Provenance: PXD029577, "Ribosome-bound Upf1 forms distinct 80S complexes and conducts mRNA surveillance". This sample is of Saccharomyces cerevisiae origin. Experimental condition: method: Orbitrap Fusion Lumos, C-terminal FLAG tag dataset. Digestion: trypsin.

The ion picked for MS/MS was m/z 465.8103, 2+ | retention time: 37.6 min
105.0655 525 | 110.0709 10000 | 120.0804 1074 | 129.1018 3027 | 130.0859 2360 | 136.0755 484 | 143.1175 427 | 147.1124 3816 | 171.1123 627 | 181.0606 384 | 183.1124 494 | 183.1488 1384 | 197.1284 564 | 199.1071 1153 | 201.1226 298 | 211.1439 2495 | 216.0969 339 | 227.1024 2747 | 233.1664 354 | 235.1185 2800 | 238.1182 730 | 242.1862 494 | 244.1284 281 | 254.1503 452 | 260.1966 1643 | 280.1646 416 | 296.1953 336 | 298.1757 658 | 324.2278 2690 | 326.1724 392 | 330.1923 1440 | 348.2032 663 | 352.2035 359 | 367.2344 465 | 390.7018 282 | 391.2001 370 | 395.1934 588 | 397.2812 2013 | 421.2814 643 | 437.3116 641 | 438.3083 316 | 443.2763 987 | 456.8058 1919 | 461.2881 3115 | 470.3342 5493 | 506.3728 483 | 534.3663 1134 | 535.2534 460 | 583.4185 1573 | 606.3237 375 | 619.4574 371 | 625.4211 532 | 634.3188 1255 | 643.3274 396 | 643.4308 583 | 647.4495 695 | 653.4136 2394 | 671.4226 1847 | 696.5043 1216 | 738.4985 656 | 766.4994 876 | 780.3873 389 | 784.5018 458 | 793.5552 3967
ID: HPLLPLLK (99%)
Modified residues: none | Molecular formula: C46H79N11O9 | Theoretical neutral mass: 929.6062 Da | Matched intensity: 76% | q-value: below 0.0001 | From protein: Large ribosomal subunit protein uL10m (MRPL11, P36521) | Observed mass: 929.606 Da | Order not shown by the fragments: P5-L6
Ion assignments:
110.07: immonium H
129.10: y1-H2O
130.09: y1-NH3
147.11: y1
183.15: internal PL-CO
211.14: internal PL
235.12: b2
242.19: y2-H2O
260.20: y2
324.23: internal PLL
330.19: b3-H2O
348.20: b3
397.28: y7²⁺
421.28: internal PLLP
437.31: internal LLPL
443.28: b4-H2O
456.81: precursor-H2O²⁺
461.29: b4
470.33: y4
534.37: internal PLLPL
583.42: y5
643.43: a6
647.45: internal PLLPLL
653.41: b6-H2O
671.42: b6
696.50: y6
766.50: b7-H2O
784.50: b7
793.56: y7